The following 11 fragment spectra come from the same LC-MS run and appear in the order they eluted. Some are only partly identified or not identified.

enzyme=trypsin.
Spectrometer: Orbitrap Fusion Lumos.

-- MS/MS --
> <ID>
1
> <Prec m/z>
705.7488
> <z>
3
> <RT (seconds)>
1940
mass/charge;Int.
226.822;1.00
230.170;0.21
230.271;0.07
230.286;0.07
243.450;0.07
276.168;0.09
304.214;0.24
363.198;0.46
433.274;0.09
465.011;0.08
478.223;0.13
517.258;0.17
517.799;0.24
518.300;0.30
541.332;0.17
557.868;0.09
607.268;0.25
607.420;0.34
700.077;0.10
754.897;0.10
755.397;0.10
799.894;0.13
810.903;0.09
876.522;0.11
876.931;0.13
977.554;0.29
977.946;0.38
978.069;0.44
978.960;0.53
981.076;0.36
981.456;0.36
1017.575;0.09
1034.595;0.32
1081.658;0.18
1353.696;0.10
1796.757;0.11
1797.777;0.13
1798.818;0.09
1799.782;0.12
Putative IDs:
1. (+304.21)-QK(+304.21)TN(+0.98)GTPGDK(+304.21)R, probability 0.90
Theoretical neutral mass: 2114.2266 Da
Intensity explained: 30%
Bonds covered: 5 of 10
Order not shown by the fragments: K2-N4, P7-D9, K10-R11
Peak assignments: 304.214 is y2²⁺, 433.274 is b1, 517.799 is y7²⁺, 518.300 is y7²⁺ M+1, 541.332 is b4²⁺, 607.420 is y2, 700.077 is p-NH3³⁺, 876.522 is y5, 977.554 is y6, 1017.575 is y7-NH3, 1034.595 is y7, 1081.658 is b4

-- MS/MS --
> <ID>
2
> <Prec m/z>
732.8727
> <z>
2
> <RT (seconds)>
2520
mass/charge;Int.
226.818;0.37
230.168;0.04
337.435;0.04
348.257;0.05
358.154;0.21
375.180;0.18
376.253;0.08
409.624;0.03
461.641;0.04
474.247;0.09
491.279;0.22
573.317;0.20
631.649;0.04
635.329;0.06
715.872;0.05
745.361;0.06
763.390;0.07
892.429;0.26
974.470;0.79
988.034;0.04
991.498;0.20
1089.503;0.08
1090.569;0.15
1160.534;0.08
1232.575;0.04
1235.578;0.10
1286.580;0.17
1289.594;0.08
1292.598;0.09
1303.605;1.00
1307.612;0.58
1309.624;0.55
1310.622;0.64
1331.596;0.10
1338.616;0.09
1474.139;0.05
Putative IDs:
1. (+304.21)-ADGSQEVVPCR, probability 0.99
Theoretical neutral mass: 1463.7363 Da
Intensity explained: 38%
Bonds covered: 7 of 10
Order not shown by the fragments: G3-S4, P9-R11
Peak assignments: 348.257 is a1, 358.154 is y3-NH3, 375.180 is y3, 376.253 is b1, 474.247 is y4, 491.279 is b2, 573.317 is y5, 635.329 is b4, 763.390 is b5, 892.429 is b6, 974.470 is y9, 991.498 is b7, 1089.503 is y10, 1090.569 is b8

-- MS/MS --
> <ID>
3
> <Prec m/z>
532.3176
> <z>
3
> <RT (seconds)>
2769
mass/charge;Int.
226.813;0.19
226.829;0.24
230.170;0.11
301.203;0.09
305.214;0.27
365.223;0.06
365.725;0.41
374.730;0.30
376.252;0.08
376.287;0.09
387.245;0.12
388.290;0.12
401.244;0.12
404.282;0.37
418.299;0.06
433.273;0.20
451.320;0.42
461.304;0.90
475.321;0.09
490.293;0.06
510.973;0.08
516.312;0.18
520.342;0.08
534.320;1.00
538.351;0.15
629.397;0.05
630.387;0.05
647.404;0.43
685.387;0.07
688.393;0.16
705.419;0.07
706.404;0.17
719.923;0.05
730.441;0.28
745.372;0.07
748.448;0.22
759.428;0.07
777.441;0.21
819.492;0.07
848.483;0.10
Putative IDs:
1. (+304.21)-AGTITAANAS(-18.01)K(+304.21), probability 0.40
2. (+304.21)-AGTIT(-18.01)AANASK(+304.21), probability 0.10
Same sequence; the site is what is uncertain.
Peak assignments under the best match: 305.214 is intact tag, 376.252 is b1, 433.273 is b2, 451.320 is y1, 516.312 is b3-H2O, 520.342 is y2, 534.320 is b3, 629.397 is b4-H2O, 647.404 is b4, 688.393 is y4-NH3, 705.419 is y4, 730.441 is b5-H2O, 748.448 is b5, 759.428 is y5-NH3, 819.492 is b6

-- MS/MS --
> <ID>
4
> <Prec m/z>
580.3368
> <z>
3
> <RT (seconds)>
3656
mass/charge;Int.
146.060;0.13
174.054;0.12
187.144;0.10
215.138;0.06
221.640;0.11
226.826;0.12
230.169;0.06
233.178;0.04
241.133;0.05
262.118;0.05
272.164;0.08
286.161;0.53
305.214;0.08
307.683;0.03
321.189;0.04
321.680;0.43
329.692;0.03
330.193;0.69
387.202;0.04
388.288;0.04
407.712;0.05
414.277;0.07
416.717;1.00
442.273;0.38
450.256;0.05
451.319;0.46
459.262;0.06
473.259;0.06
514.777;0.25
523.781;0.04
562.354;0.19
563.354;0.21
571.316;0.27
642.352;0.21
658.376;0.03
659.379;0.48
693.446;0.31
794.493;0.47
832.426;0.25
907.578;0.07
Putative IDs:
1. (+304.21)-HEAW(+3.99)ITLEK(+304.21), probability 0.90
Theoretical neutral mass: 1737.9911 Da
Intensity explained: 70%
Bonds covered: 7 of 8
Order not shown by the fragments: L7-E8
Peak assignments: 187.144 is internal IT-CO, 215.138 is internal IT, 221.640 is b1²⁺, 262.118 is internal AW(+3.99), 286.161 is b2²⁺, 305.214 is intact tag, 321.680 is b3²⁺, 407.712 is b4-H2O²⁺, 414.277 is a1, 416.717 is b4²⁺, 442.273 is b1, 451.319 is y1, 473.259 is b5²⁺, 514.777 is b6-H2O²⁺, 523.781 is b6²⁺, 562.354 is y2-H2O, 571.316 is b2, 642.352 is b3, 693.446 is y3, 794.493 is y4, 832.426 is b4, 907.578 is y5

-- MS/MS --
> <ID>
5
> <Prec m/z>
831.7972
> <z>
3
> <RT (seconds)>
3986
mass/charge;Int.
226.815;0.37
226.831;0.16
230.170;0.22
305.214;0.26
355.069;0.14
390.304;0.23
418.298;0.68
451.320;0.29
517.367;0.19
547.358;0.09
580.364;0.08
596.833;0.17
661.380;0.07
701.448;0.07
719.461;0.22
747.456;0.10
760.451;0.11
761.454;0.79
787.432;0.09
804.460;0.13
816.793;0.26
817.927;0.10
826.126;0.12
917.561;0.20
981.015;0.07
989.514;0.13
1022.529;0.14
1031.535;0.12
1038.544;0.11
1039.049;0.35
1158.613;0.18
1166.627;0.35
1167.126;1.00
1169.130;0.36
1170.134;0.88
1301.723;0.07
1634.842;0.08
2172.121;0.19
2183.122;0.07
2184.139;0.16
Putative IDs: unidentified

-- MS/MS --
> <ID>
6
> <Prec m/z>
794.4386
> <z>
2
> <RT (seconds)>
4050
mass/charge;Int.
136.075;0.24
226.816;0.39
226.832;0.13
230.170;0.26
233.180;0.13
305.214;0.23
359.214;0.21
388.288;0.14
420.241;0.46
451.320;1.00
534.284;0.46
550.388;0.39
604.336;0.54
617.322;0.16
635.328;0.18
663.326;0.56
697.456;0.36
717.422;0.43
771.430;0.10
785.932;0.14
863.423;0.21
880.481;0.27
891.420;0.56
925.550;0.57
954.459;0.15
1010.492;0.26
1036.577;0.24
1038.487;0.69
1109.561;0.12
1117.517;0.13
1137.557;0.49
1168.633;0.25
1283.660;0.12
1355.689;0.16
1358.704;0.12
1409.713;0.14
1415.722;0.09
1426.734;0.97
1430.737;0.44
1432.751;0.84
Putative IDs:
1. (+304.21)-DNT(+27.99)PMFVK(+304.21), probability 0.90
Theoretical neutral mass: 1586.8624 Da
Intensity explained: 54%
Bonds covered: 6 of 7
Order not shown by the fragments: P4-M5
Peak assignments: 305.214 is intact tag, 420.241 is b1, 451.320 is y1, 534.284 is b2, 550.388 is y2, 635.328 is a3, 663.326 is b3, 697.456 is y3, 785.932 is p-NH3²⁺, 863.423 is a5, 891.420 is b5, 925.550 is y5, 1010.492 is a6, 1036.577 is y6-H2O, 1038.487 is b6, 1109.561 is a7, 1137.557 is b7, 1168.633 is y7

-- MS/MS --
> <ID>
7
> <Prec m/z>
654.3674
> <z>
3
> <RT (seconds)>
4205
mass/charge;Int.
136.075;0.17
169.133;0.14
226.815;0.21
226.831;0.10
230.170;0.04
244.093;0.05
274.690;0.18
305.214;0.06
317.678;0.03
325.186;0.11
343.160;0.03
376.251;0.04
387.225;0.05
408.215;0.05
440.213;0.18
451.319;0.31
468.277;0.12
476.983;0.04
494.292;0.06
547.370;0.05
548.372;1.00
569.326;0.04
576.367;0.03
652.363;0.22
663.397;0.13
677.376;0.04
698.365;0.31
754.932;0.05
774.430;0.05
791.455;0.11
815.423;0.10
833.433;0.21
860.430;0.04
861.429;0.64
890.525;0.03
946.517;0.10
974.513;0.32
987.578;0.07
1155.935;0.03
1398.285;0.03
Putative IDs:
1. (+304.21)-YTT(+27.99)YIPVQDPK(+304.21), probability 0.75
Peak assignments: 136.075 is imm. Y, 244.093 is internal QD, 274.690 is y2²⁺, 305.214 is intact tag, 325.186 is internal PVQ, 343.160 is internal VQD, 387.225 is y4-H2O²⁺, 440.213 is internal PVQD, 451.319 is y1, 468.277 is b1, 494.292 is y6²⁺, 548.372 is y2, 569.326 is b2, 663.397 is y3, 698.365 is b3, 774.430 is y4-NH3, 791.455 is y4, 833.433 is a4, 861.429 is b4, 890.525 is y5, 946.517 is a5, 974.513 is b5, 987.578 is y6

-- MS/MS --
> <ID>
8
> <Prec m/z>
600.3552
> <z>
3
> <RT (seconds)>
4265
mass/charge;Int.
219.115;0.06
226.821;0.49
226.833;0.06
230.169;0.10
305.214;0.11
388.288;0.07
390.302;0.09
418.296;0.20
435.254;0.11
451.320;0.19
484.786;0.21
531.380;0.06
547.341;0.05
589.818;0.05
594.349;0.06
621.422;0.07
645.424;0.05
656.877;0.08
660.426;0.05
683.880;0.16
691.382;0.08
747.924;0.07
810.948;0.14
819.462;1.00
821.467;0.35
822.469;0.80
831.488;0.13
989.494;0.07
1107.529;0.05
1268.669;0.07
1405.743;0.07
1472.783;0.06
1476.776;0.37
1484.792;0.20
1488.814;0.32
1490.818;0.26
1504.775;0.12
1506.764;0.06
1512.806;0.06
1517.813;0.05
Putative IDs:
1. (+304.21)-IINGEVPEGLK(+304.21) plus a sodium ion in place of a proton (+21.982 Da), site not determined, probability 0.90
Peak assignments: 305.214 is intact tag, 390.302 is a1, 418.296 is b1, 435.254 is y5²⁺, 451.320 is y1, 484.786 is y6²⁺, 531.380 is b2, 594.349 is p-H2O³⁺, 621.422 is y3, 645.424 is b3, 691.382 is y10²⁺, 831.488 is b5, 1268.669 is y9

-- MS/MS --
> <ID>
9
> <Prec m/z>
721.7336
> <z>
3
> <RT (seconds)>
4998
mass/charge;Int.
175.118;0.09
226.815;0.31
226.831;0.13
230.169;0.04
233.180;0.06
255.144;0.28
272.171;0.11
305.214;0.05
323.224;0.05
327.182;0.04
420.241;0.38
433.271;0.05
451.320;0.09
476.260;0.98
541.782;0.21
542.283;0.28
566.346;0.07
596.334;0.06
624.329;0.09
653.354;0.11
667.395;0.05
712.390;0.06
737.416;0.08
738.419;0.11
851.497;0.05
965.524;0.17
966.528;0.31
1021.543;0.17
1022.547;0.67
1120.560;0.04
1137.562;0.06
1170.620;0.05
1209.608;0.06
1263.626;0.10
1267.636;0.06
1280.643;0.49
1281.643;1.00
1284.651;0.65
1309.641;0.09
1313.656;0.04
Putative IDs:
1. (+304.21)-QYGPFNAIVEATDK(+304.21) selected as M+2, probability 0.90
Theoretical neutral mass: 2160.1712 Da
Intensity explained: 11%
Bonds covered: 8 of 13
Order not shown by the fragments: P4-I8, V9-E10
Peak assignments: 305.214 is intact tag, 433.271 is b1, 451.320 is y1, 566.346 is y2, 596.334 is b2, 653.354 is b3, 667.395 is y3, 738.419 is y4, 966.528 is y6

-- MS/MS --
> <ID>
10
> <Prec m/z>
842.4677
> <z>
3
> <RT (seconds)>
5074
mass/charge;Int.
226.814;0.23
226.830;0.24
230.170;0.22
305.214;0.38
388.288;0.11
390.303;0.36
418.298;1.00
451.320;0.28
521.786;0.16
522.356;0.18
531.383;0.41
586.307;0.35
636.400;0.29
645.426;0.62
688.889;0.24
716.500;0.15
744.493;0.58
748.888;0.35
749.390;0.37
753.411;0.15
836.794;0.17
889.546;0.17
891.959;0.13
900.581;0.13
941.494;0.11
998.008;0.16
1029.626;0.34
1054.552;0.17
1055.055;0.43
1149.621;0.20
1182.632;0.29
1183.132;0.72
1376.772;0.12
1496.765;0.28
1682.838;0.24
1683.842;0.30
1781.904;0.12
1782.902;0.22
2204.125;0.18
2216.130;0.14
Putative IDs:
1. (+304.21)-IINVVGEPIDEMGPVNAK(+304.21) with a sodium ion in place of a proton (+21.982 Da) (unlocalised), probability 0.90
Peak assignments: 305.214 is intact tag, 390.303 is a1, 418.298 is b1, 451.320 is y1, 522.356 is y2, 531.383 is b2, 636.400 is y3, 645.426 is b3, 716.500 is a4, 744.493 is b4, 748.888 is y11²⁺, 749.390 is y11²⁺ M+1, 836.794 is p-NH3³⁺, 889.546 is y6, 900.581 is b6, 998.008 is y16²⁺, 1029.626 is b7, 1054.552 is y17²⁺, 1055.055 is y17²⁺ M+1, 1149.621 is y8, 1376.772 is b10, 1496.765 is y11, 1682.838 is y13, 1683.842 is y13 M+1, 1781.904 is y14, 1782.902 is y14 M+1

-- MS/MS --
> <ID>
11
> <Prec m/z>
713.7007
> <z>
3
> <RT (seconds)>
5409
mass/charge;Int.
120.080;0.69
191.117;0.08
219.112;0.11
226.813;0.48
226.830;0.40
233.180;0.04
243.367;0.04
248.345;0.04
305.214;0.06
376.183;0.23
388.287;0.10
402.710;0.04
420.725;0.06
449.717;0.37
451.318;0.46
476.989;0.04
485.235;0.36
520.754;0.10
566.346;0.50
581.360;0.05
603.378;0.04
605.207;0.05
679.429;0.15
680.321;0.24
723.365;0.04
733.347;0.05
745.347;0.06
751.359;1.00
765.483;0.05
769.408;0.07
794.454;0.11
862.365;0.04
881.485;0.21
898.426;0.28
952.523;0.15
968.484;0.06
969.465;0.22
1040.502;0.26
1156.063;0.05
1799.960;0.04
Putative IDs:
1. (+304.21)-S(+27.99)MEAFAAFASDLDK(+304.21), probability 0.85
Theoretical neutral mass: 2138.0851 Da
Intensity explained: 62%
Bonds covered: 11 of 13
Order not shown by the fragments: S1-E3
Peak assignments: 120.080 is imm. F, 191.117 is internal AF-CO, 219.112 is internal AF, 305.214 is intact tag, 451.318 is y1, 566.346 is y2, 679.429 is y3, 680.321 is b3, 723.365 is a4, 733.347 is b4-H2O, 751.359 is b4, 794.454 is y4, 881.485 is y5, 898.426 is b5, 952.523 is y6, 969.465 is b6, 1040.502 is b7